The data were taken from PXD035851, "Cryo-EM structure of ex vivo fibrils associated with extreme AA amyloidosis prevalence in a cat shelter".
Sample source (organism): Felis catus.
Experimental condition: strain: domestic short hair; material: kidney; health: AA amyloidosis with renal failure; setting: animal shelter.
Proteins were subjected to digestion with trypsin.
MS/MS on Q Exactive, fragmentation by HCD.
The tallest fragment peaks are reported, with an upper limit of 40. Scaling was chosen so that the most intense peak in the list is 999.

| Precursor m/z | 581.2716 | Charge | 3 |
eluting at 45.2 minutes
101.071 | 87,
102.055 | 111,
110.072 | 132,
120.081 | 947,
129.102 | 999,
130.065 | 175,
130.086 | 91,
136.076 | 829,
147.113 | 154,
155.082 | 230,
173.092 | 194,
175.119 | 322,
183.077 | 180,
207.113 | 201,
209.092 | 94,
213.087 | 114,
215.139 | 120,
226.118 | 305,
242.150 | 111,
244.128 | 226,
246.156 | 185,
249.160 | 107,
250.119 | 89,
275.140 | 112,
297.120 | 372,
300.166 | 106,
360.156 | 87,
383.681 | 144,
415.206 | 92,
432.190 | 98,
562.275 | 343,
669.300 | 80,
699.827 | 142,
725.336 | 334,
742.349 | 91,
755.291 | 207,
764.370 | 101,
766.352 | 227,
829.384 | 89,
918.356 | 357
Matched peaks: y1 at 147.113; y5 at 669.300; y6 at 766.352; y6++ at 383.681; b6 at 764.370; y1-H2O at 129.102; y1-NH3 at 130.086; y7-H2O++ at 432.190; a2 at 207.113; Imm-Q at 101.071; Imm-E at 102.055; Imm-F at 120.081; Imm-Y at 136.076
Top candidate: FSFRPEPDPYC[Carbamidomethyl]QAK [fairly high]
Chemical formula: C79H112N20O23S
Theoretical neutral mass: 1740.7930 Da
Explained intensity: 45%
Source protein: Bis(monoacylglycero)phosphate synthase CLN5 (GGH, A0ABI7WJW9)
Residues: 129-142
Protein's organism: Felis catus
Order not shown by the fragments: F1-E6, P7-D8, Y10-A13